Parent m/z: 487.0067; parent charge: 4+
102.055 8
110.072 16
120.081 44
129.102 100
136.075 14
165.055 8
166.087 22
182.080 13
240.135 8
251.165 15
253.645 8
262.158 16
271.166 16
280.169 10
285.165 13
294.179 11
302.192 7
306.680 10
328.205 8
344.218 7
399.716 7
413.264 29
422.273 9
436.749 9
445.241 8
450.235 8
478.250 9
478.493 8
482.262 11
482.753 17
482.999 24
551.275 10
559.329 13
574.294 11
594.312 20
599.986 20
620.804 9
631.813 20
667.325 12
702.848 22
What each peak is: y1 +F = 166.087, y2 +K = 294.179, y3 +K = 422.273, y4 +H = 559.329, y4^2 = 280.169, y5^2 +K = 344.218, y9^2 = 574.294, y10^2 +D = 631.813, y11^2 +A = 667.325, y12^2 +A = 702.848, b2 +RQ = 285.165, b3 +K = 413.264, b4^2 +Q = 271.166, b5^2 +A = 306.680, b7^2 +AD = 399.716, b14^3 = 551.275, b4-18^2 = 262.158, precursor-17^4 = 482.753, imm E = 102.055, imm H = 110.072, imm F = 120.081, precursor-17^4 isotope = 482.999
Candidate: RQKQAADAEMEKHKKF, probability 0.99
Mods: none
Calculated monoisotopic mass: 1944.0000 Da
Mass error: -1.2 ppm
Intensity explained: 55%
Backbone bonds with an ion: 11 of 15
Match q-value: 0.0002
Species: Homo sapiens
Neutral mass: 1943.998 Da

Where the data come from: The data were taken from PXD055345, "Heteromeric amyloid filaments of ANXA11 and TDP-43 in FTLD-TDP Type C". Taxonomy: Homo sapiens. Peptides were produced with chymotrypsin as the protease. Fragment spectra were generated by HCD and measured on Q Exactive Plus.